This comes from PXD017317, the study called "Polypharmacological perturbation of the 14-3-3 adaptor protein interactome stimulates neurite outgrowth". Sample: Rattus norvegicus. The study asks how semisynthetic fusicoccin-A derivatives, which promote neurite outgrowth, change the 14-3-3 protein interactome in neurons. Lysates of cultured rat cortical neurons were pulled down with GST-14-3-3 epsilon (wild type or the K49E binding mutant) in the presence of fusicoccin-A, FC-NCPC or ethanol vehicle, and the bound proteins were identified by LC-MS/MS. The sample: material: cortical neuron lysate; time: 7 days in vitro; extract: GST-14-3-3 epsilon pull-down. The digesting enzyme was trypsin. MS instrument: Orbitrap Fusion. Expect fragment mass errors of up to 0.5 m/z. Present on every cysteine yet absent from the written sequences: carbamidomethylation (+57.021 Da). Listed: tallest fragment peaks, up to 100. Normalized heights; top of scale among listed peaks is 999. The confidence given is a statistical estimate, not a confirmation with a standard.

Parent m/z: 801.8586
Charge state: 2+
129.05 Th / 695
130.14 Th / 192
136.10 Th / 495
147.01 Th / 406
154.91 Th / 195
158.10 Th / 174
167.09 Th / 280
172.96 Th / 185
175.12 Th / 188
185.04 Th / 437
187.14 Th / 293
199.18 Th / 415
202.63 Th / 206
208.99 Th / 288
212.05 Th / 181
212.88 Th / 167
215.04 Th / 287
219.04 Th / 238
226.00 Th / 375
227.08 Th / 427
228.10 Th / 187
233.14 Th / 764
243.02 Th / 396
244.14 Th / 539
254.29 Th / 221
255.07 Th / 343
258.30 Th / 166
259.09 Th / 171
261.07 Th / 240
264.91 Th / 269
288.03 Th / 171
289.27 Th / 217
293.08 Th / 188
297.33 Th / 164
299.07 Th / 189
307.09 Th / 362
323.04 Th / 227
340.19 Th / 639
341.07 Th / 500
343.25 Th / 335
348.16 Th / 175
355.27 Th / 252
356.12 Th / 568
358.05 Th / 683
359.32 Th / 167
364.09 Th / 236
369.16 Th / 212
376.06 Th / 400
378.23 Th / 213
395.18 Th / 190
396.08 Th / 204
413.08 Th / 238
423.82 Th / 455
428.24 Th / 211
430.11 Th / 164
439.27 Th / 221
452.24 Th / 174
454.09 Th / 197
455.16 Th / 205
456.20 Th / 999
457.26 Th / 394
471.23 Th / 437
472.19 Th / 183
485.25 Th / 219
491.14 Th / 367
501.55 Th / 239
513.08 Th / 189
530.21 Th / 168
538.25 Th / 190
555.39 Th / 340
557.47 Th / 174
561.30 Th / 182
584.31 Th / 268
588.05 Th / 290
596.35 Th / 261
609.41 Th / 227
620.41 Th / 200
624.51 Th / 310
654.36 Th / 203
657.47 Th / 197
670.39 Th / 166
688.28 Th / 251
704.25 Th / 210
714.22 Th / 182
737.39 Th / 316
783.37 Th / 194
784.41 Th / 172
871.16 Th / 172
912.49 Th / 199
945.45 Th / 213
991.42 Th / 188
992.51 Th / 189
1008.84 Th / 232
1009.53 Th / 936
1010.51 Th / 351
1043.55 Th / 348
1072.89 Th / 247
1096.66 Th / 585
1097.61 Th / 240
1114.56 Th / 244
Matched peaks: y_1-NH3 at 158.10, y_1 at 175.12, a_2 at 233.14, b_2-H2O at 243.02, b_2 at 261.07, a_3 at 348.16, b_3-H2O at 358.05, y_3 at 359.32, b_3 at 376.06, y_4 at 456.20, y_4 iso1 at 457.26, y_5-NH3 at 538.25, y_5 at 555.39, y_6 at 654.36, y_13^2 at 737.39, y_7 at 783.37, y_8 at 912.49, y_9-NH3 at 992.51, y_9 at 1009.53, y_9 iso1 at 1010.51, y_10 at 1096.66, y_10 iso1 at 1097.61
Assignment: EMDMSPEEVVPSPR
Match confidence: 0.99
PTMs: none
Chemical formula: C66H107N17O25S2
Calculated mass: 1601.7065 Da
Error: -2.4 ppm
From protein: E3 ubiquitin-protein ligase TRIM32 (Trim32, Q66H79)
Organism: Rattus norvegicus
Order taken from the database: S12-P13